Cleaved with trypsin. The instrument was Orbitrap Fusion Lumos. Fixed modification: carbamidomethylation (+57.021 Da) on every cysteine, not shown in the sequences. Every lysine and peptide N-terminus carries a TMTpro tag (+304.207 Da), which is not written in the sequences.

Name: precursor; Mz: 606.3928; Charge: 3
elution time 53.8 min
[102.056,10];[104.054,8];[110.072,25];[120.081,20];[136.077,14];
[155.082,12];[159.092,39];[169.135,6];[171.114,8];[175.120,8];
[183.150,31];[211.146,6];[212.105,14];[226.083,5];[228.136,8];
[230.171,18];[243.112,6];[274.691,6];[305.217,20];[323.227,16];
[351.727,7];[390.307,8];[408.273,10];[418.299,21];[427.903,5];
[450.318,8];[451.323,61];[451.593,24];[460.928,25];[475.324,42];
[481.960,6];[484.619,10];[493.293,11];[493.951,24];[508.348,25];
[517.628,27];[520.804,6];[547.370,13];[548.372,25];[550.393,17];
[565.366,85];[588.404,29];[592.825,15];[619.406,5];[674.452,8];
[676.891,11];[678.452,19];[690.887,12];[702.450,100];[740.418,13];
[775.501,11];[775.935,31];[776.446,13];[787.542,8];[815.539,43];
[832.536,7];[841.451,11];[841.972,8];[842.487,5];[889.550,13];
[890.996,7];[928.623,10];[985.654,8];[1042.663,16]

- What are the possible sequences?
  1. LGINLLGGPLGGK (99%)

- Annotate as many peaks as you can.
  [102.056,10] [unknown];[104.054,8] [unknown];[110.072,25] [unknown];[120.081,20] [unknown];[136.077,14] [unknown];
[155.082,12] [int. GP];[159.092,39] [unknown];[169.135,6] [unknown];[171.114,8] [int. GI];[175.120,8] [unknown];
[183.150,31] [int. PL-CO];[211.146,6] [int. PL];[212.105,14] [int. GGP];[226.083,5] [unknown];[228.136,8] [int. IN];
[230.171,18] [unknown];[243.112,6] [unknown];[274.691,6] [unknown];[305.217,20] [intact tag];[323.227,16] [unknown];
[351.727,7] [unknown];[390.307,8] [a1];[408.273,10] [unknown];[418.299,21] [b1];[427.903,5] [unknown];
[450.318,8] [unknown];[451.323,61] [y1];[451.593,24] [unknown];[460.928,25] [unknown];[475.324,42] [b2];
[481.960,6] [unknown];[484.619,10] [unknown];[493.293,11] [unknown];[493.951,24] [unknown];[508.348,25] [y2];
[517.628,27] [unknown];[520.804,6] [unknown];[547.370,13] [unknown];[548.372,25] [unknown];[550.393,17] [unknown];
[565.366,85] [y3];[588.404,29] [b3];[592.825,15] [unknown];[619.406,5] [unknown];[674.452,8] [a4];
[676.891,11] [unknown];[678.452,19] [y4];[690.887,12] [unknown];[702.450,100] [b4];[740.418,13] [unknown];
[775.501,11] [y5];[775.935,31] [unknown];[776.446,13] [unknown];[787.542,8] [a5];[815.539,43] [b5];
[832.536,7] [y6];[841.451,11] [unknown];[841.972,8] [unknown];[842.487,5] [unknown];[889.550,13] [y7];
[890.996,7] [unknown];[928.623,10] [b6];[985.654,8] [b7];[1042.663,16] [b8]

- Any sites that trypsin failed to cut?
  Missed sites: 0.

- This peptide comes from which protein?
  Serine/threonine-protein kinase Nek9 (Nek9, Q8K1R7), residues 638 to 650.

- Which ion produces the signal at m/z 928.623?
  m/z 928.623: b6, the first 6 residues (LGINLL), charge 1+.

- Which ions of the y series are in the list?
  y1, y2, y3, y4, y5, y6 and y7.